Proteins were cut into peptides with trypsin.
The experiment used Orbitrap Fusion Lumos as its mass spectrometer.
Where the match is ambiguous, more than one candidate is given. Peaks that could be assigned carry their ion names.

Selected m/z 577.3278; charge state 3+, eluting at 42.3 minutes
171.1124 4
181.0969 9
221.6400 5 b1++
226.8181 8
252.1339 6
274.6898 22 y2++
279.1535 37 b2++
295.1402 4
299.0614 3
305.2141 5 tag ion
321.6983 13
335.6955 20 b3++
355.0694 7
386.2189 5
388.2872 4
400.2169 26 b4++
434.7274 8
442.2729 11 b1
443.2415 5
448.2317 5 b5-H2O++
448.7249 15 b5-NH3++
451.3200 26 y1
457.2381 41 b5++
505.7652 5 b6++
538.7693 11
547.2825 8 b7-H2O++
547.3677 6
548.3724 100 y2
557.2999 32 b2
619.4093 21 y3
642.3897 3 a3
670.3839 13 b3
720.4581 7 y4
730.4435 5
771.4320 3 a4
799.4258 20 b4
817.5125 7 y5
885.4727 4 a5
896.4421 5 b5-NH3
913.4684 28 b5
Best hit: [TMTpro]-HDLENPTAPK[TMTpro] (99%)
Mods: a TMTpro tag on the N-terminus and a TMTpro tag on K10; Molecular formula: C64[13C]14H126N16[15N]4O23; Theoretical neutral mass: 1728.9656 Da; Share of listed intensity explained: 83%